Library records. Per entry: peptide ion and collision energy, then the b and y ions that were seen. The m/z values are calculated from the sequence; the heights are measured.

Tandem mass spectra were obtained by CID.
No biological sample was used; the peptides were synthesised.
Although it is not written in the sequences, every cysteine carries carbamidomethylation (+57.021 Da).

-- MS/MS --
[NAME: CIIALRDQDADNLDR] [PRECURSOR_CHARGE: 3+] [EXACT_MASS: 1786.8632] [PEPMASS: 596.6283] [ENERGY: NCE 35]
mass=175.119, height=1 = y1
mass=202.119, height=1 = y3²⁺
mass=259.140, height=1 = y4²⁺
mass=274.122, height=11 = b2
mass=290.146, height=1 = y2
mass=316.654, height=1 = y5²⁺
mass=352.172, height=1 = y6²⁺
mass=364.218, height=1 = b6²⁺
mass=387.206, height=5 = b3
mass=403.230, height=1 = y3
mass=409.686, height=1 = y7²⁺
mass=421.731, height=1 = b7²⁺
mass=458.243, height=2 = b4
mass=473.715, height=1 = y8²⁺
mass=485.761, height=1 = b8²⁺
mass=517.273, height=3 = y4
mass=531.228, height=1 = y9²⁺
mass=543.274, height=3 = b9²⁺
mass=571.327, height=1 = b5
mass=578.793, height=3 = b10²⁺
mass=609.279, height=5 = y10²⁺
mass=632.300, height=3 = y5
mass=636.306, height=1 = b11²⁺
mass=665.821, height=12 = y11²⁺
mass=693.328, height=1 = b12²⁺
mass=701.339, height=31 = y12²⁺
mass=703.337, height=4 = y6
mass=727.428, height=1 = b6
mass=749.870, height=1 = b13²⁺
mass=757.882, height=100 = y13²⁺
mass=807.383, height=1 = b14²⁺
mass=814.424, height=1 = y14²⁺
mass=818.364, height=2 = y7
mass=842.455, height=1 = b7
mass=946.422, height=1 = y8
mass=970.514, height=1 = b8
mass=1061.449, height=1 = y9
mass=1085.541, height=1 = b9
mass=1156.578, height=1 = b10

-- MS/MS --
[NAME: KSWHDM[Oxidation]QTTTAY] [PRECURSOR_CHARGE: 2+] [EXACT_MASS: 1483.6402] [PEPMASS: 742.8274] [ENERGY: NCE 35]
mass=216.134, height=1 = b2
mass=253.118, height=2 = y2
mass=354.166, height=2 = y3
mass=401.171, height=1 = b6²⁺
mass=402.214, height=1 = b3
mass=455.214, height=2 = y4
mass=465.200, height=1 = b7²⁺
mass=515.724, height=2 = b8²⁺
mass=539.273, height=9 = b4
mass=542.224, height=2 = y9²⁺
mass=556.261, height=2 = y5
mass=566.248, height=8 = b9²⁺
mass=616.772, height=38 = b10²⁺
mass=635.264, height=16 = y10²⁺
mass=652.290, height=100 = b11²⁺
mass=654.299, height=11 = b5
mass=678.780, height=1 = y11²⁺
mass=684.320, height=2 = y6
mass=801.335, height=4 = b6
mass=831.355, height=4 = y7
mass=929.393, height=7 = b7
mass=946.382, height=2 = y8
mass=1030.441, height=10 = b8
mass=1083.441, height=5 = y9
mass=1131.489, height=12 = b9
mass=1232.536, height=3 = b10
mass=1269.521, height=2 = y10
mass=1303.574, height=1 = b11
mass=1356.552, height=2 = y11

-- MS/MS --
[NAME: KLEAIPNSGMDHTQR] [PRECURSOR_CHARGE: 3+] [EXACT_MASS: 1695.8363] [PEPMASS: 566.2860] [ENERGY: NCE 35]
mass=175.119, height=4 = y1
mass=186.118, height=1 = b3²⁺
mass=242.186, height=6 = b2
mass=271.146, height=11 = y4²⁺
mass=278.179, height=1 = b5²⁺
mass=303.178, height=6 = y2
mass=328.659, height=4 = y5²⁺
mass=371.229, height=4 = b3
mass=394.179, height=5 = y6²⁺
mass=404.225, height=14 = y3
mass=422.690, height=9 = y7²⁺
mass=427.243, height=7 = b8²⁺
mass=442.266, height=6 = b4
mass=455.753, height=2 = b9²⁺
mass=466.206, height=18 = y8²⁺
mass=521.273, height=3 = b10²⁺
mass=523.228, height=13 = y9²⁺
mass=541.284, height=25 = y4
mass=555.350, height=50 = b5
mass=571.754, height=45 = y10²⁺
mass=628.296, height=23 = y11²⁺
mass=647.316, height=7 = b12²⁺
mass=652.403, height=2 = b6
mass=656.311, height=24 = y5
mass=663.815, height=24 = y12²⁺
mass=697.840, height=7 = b13²⁺
mass=728.336, height=75 = y13²⁺
mass=761.870, height=5 = b14²⁺
mass=766.446, height=6 = b7
mass=784.878, height=100 = y14²⁺
mass=787.352, height=13 = y6
mass=844.373, height=12 = y7
mass=853.478, height=2 = b8
mass=910.499, height=6 = b9
mass=931.405, height=11 = y8
mass=1041.540, height=1 = b10
mass=1045.448, height=4 = y9
mass=1142.501, height=28 = y10
mass=1156.567, height=4 = b11
mass=1255.585, height=1 = y11
mass=1293.626, height=1 = b12
mass=1326.622, height=1 = y12
mass=1394.673, height=1 = b13

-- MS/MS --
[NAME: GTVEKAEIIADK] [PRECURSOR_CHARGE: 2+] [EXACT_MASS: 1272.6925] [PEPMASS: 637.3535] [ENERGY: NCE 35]
mass=258.145, height=4 = b3
mass=262.140, height=18 = y2
mass=333.177, height=35 = y3
mass=358.185, height=1 = b7²⁺
mass=380.216, height=1 = y7²⁺
mass=387.187, height=14 = b4
mass=414.727, height=1 = b8²⁺
mass=444.263, height=11 = y8²⁺
mass=446.261, height=28 = y4
mass=471.269, height=1 = b9²⁺
mass=506.787, height=1 = b10²⁺
mass=508.785, height=14 = y9²⁺
mass=515.282, height=5 = b5
mass=558.319, height=54 = y10²⁺
mass=559.345, height=31 = y5
mass=564.301, height=1 = b11²⁺
mass=586.320, height=13 = b6
mass=608.843, height=9 = y11²⁺
mass=688.388, height=28 = y6
mass=715.362, height=14 = b7
mass=759.425, height=100 = y7
mass=828.446, height=21 = b8
mass=887.520, height=57 = y8
mass=941.530, height=28 = b9
mass=1012.567, height=15 = b10
mass=1016.562, height=32 = y9
mass=1115.631, height=5 = y10
mass=1127.594, height=26 = b11

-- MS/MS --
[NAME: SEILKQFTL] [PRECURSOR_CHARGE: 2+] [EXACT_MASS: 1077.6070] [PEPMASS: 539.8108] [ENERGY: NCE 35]
mass=217.082, height=51 = b2
mass=233.150, height=26 = y2
mass=286.176, height=1 = b5²⁺
mass=330.166, height=60 = b3
mass=375.231, height=1 = y6²⁺
mass=380.218, height=11 = y3
mass=423.740, height=3 = b7²⁺
mass=431.773, height=58 = y7²⁺
mass=443.250, height=45 = b4
mass=474.263, height=100 = b8²⁺
mass=496.295, height=3 = y8²⁺
mass=508.277, height=25 = y4
mass=571.345, height=7 = b5
mass=636.372, height=81 = y5
mass=699.404, height=12 = b6
mass=749.456, height=83 = y6
mass=846.472, height=48 = b7
mass=862.540, height=70 = y7
mass=947.520, height=52 = b8

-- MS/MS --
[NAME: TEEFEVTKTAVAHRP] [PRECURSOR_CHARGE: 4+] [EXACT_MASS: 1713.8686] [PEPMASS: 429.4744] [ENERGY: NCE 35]
mass=160.761, height=1 = y4³⁺
mass=193.784, height=1 = y5³⁺
mass=205.119, height=2 = y3²⁺
mass=217.463, height=1 = y6³⁺
mass=231.098, height=20 = b2
mass=240.638, height=4 = y4²⁺
mass=251.145, height=1 = y7³⁺
mass=272.172, height=2 = y2
mass=290.172, height=2 = y5²⁺
mass=325.690, height=1 = y6²⁺
mass=327.526, height=1 = y9³⁺
mass=360.140, height=1 = b3
mass=360.549, height=9 = y10³⁺
mass=376.214, height=6 = y7²⁺
mass=403.563, height=4 = y11³⁺
mass=409.231, height=8 = y3
mass=440.262, height=2 = y8²⁺
mass=452.586, height=23 = y12³⁺
mass=480.268, height=7 = y4
mass=482.735, height=2 = b8²⁺
mass=495.600, height=100 = y13³⁺
mass=507.209, height=1 = b4
mass=533.259, height=27 = b9²⁺
mass=540.320, height=7 = y10²⁺
mass=568.777, height=1 = b10²⁺
mass=579.336, height=3 = y5
mass=604.841, height=7 = y11²⁺
mass=618.311, height=1 = b11²⁺
mass=636.251, height=1 = b5
mass=650.373, height=1 = y6
mass=678.375, height=3 = y12²⁺
mass=722.359, height=1 = b13²⁺
mass=735.320, height=1 = b6
mass=751.421, height=1 = y7
mass=800.410, height=1 = b14²⁺
mass=807.418, height=1 = y14²⁺
mass=836.367, height=1 = b7
mass=964.462, height=1 = b8
mass=1136.547, height=1 = b10